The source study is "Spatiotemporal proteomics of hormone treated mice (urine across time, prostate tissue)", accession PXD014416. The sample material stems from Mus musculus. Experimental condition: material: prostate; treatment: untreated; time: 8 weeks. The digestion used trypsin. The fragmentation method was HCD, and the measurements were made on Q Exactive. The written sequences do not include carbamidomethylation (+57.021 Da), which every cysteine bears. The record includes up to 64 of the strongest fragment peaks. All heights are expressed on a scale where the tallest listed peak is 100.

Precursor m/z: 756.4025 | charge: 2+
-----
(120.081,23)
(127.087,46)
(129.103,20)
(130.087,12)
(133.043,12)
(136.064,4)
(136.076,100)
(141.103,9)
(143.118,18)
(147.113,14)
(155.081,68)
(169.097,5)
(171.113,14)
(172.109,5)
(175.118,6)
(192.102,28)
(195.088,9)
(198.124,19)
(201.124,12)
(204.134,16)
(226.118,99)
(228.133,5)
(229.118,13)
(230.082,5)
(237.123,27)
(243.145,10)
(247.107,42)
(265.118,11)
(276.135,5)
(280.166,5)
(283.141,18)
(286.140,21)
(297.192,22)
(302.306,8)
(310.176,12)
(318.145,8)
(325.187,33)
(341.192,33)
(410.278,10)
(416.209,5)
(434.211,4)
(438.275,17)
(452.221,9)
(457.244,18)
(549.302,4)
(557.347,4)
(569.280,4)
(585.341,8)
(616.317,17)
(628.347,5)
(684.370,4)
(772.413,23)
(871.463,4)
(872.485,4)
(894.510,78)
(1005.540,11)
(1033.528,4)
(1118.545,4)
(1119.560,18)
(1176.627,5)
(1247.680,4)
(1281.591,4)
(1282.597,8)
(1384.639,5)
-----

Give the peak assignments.
- imm. Y, 136.076
- y7, 894.510
- b2-18, 247.107
- a2, 237.123
- imm. F, 120.081
- y1-18, 129.103
- int. GPQ, 283.141
- y3, 457.244
- int. PLNI, 438.275
- y1, 147.113
- y1-17, 130.087
- y2, 310.176
- y8-17, 1005.540
- b2, 265.118
- int. PLNIF, 585.341
- b3-18, 318.145
- y5, 684.370
- y11, 1247.680

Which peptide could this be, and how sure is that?
YTAGPQPLNIFYK (90%)
Likely interfering peptide: GPAVGIDLGTTYSCVGVFQHGK, charge 3, m/z 755.04; its peaks: b2 155.081, y2 204.134, b3 226.118, b4 325.187, y3 341.192, y5 616.317, y7 772.413, y10 1118.545